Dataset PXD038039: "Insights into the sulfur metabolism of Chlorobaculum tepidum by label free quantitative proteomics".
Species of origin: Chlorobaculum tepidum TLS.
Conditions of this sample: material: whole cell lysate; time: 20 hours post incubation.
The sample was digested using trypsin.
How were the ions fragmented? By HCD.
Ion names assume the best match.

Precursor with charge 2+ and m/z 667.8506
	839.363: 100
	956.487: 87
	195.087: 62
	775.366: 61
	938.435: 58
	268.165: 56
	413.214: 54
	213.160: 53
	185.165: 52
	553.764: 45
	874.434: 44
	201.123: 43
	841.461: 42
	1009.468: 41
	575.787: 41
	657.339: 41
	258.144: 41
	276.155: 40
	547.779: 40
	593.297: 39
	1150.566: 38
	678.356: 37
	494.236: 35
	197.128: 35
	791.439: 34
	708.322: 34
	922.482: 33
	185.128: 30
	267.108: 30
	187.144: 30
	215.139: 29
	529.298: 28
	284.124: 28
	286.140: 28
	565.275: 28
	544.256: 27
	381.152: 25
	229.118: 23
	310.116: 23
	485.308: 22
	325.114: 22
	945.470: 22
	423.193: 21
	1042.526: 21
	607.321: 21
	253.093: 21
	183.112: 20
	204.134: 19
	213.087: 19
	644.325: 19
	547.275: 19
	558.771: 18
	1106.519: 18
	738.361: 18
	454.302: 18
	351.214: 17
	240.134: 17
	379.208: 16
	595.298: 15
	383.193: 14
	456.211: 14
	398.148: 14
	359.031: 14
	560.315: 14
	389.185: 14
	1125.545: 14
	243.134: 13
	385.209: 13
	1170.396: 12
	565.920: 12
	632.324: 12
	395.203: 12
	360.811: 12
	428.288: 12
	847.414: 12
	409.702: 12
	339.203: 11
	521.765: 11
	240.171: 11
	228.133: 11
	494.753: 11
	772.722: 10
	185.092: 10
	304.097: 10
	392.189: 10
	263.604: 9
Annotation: 276.16 is y2, 413.21 is y3, 544.26 is y4, 657.34 is y5, 841.46 is y7, 956.49 is y8, 547.28 is y9 2+, 1150.57 is y10, 575.79 is y10 2+, 632.32 is y11 2+, 185.13 is b2, 379.21 is b4, 494.24 is b5, 565.28 is b6, 678.36 is b7, 791.44 is b8, 922.48 is b9, 258.14 is y2-H2O, 395.20 is y3-H2O, 351.21 is a4, 310.12 is internal-GHD, 381.15 is internal-GHDA, 398.15 is internal-MHE
Peptide call: AIGHDALLMHEK
Reliability: confident, 99%
Next best: none
PTMs: none | Chemical formula: C58H95N17O17S | Calculated monoisotopic mass: 1333.6813 Da | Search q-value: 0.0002 | Source protein: Cell shape-determining protein MreB (mreB-1, Q8KEY5) | Precursor neutral mass: 1333.687 Da | Termini: one end was not made by the enzyme